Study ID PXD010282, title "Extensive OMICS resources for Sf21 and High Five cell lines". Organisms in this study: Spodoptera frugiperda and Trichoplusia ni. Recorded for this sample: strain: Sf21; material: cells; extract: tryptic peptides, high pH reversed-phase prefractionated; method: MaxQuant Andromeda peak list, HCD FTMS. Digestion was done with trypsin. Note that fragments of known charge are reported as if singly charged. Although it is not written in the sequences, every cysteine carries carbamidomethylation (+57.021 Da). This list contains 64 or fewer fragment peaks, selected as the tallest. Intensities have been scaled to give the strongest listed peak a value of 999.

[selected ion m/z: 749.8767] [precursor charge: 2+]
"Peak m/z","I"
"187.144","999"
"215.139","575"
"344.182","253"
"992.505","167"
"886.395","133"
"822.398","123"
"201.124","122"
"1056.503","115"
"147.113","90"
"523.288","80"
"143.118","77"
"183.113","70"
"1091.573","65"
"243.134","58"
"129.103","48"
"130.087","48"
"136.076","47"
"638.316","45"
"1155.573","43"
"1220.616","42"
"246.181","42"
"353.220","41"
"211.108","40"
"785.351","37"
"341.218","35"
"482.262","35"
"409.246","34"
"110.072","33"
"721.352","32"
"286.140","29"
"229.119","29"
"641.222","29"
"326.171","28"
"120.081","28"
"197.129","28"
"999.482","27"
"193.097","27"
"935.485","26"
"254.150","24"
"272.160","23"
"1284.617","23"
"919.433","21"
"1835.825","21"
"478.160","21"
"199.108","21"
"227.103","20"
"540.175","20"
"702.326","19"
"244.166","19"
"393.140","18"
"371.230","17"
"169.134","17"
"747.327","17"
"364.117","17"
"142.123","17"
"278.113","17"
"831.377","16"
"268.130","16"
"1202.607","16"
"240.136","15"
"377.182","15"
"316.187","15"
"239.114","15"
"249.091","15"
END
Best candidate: TLEVGITM(+15.99)DNYVK, 99%
Modifications: oxidation on M8 | Monoisotopic mass: 1497.7385 Da | Bond coverage: 11 of 12 | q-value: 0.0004 | Precursor neutral mass: 1497.739 Da | Residues the ladder does not order: T1-L2
Peak labels:
147.11: y1
246.18: y2
409.25: y3
523.29: y4
638.32: y5
785.35: y6
886.40: y7
999.48: y8
1056.50: y9
1155.57: y10
1284.62: y11
215.14: b2
344.18: b3
129.10: y1-18
130.09: y1-17
721.35: y6-64
822.40: y7-64
935.49: y8-64
992.51: y9-64
1091.57: y10-64
1220.62: y11-64
197.13: b2-18
326.17: b3-18
482.26: b5-18
187.14: a2
316.19: a3
201.12: internal EV-28
211.11: internal EV-18
229.12: internal EV
243.13: internal LE
249.09: internal TM(+15.99)
254.15: internal GIT-18
268.13: internal EVG-18
272.16: internal GIT
278.11: internal NY
286.14: internal EVG
364.12: internal TM(+15.99)D
371.23: internal VGIT
377.18: internal NYV
393.14: internal DNY
478.16: internal TM(+15.99)DN
540.18: internal M(+15.99)DNY
136.08: Y immonium